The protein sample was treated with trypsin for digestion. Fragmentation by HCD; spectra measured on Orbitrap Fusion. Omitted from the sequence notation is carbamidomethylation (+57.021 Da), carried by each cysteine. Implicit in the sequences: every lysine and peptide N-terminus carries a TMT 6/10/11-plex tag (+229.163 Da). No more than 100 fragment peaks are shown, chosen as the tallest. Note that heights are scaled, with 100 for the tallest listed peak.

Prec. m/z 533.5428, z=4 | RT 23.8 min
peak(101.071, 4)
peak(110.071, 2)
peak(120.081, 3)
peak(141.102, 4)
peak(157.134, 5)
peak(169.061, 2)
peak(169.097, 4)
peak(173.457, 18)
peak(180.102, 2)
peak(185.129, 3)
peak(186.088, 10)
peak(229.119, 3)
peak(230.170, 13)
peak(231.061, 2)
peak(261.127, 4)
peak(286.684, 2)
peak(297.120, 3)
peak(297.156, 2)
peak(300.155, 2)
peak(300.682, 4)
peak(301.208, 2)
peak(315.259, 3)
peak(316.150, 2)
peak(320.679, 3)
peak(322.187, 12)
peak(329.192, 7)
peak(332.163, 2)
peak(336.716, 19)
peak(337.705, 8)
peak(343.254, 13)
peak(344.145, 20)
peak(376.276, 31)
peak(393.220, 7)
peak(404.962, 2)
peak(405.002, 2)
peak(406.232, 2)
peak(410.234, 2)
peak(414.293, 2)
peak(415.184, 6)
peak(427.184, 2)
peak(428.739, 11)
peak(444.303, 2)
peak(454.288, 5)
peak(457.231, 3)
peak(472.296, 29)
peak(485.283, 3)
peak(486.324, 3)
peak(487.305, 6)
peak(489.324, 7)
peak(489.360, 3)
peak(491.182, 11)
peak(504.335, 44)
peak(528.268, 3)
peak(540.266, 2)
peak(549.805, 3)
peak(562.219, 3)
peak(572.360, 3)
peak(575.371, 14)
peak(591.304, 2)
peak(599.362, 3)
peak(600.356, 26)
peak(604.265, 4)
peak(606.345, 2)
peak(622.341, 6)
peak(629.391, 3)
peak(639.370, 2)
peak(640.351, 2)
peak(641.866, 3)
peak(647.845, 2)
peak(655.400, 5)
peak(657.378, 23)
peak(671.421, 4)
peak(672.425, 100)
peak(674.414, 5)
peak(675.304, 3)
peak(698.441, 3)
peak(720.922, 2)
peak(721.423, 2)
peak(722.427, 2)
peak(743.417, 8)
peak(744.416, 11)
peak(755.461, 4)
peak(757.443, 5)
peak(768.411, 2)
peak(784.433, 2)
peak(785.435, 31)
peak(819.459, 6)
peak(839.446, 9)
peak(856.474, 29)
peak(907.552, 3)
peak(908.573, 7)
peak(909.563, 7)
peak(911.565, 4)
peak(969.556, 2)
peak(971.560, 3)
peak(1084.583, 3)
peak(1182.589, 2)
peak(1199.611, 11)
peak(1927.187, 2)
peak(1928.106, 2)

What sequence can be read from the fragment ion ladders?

With a charge of 4+, the precursor at m/z 533.5428 amounts to 2130.142 Da as a neutral molecule.

y ladder from the C-terminus, baseline water + proton = 19.018:
y1 376.276: +357.258 = K(+229.16)
y2 504.335: +128.059 = Q
y3 575.371: +71.036 = A
y4 672.425: +97.054 = P
y5 819.459: +147.034 = M(+15.99)
Final y -> MH+: 1311.69 = an unassigned stretch

b fragments, read from the N-terminus, starting with one proton (1.007):
b1 343.254: +342.247 = L/I with the terminal +229.16
b2 472.296: +129.042 = E
b3 600.356: +128.060 = Q
b4 657.378: +57.022 = G
b5 785.435: +128.057 = Q
b6 856.474: +71.039 = A
b7 969.556: +113.082 = L/I
b8 1084.583: +115.027 = D
b9 1199.611: +115.028 = D

Joining the ladders at b 1199.611 and y 819.459: 113.09 = L/I

Assigned peptide LEQGQAIDDLM(+15.99)PAQK, theoretical mass 2130.140 Da. The mass differences alone cannot distinguish L from I.

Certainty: 99%
Explained peaks:
101.07 immonium Q
141.10 PA-CO internal
157.13 AI-CO internal
169.10 PA internal
185.13 AI internal
186.09 QG internal
229.12 ID internal
230.17 intact tag
231.06 DD internal
261.13 LM(+15.99) internal
297.16 PAQ internal
300.16 AID internal
315.26 a(1)
336.72 y(4)++
343.25 b(1)
344.15 IDD internal
376.28 y(1)
410.23 y(5)++
415.18 AIDD internal
444.30 a(2)
454.29 b(2)-H2O
457.23 IDDL internal
472.30 b(2)
486.32 y(2)-H2O
487.31 y(2)-NH3
491.18 DDLM(+15.99) internal
504.34 y(2)
572.36 a(3)
575.37 y(3)
600.36 b(3)
639.37 b(4)-H2O
640.35 b(4)-NH3
655.40 y(4)-NH3
657.38 b(4)
672.43 y(4)
755.46 y(5)-CH4SO
757.44 a(5)
768.41 b(5)-NH3
785.44 b(5)
819.46 y(5)
839.45 b(6)-NH3
856.47 b(6)
969.56 b(7)
1084.58 b(8)
1182.59 b(9)-NH3
1199.61 b(9)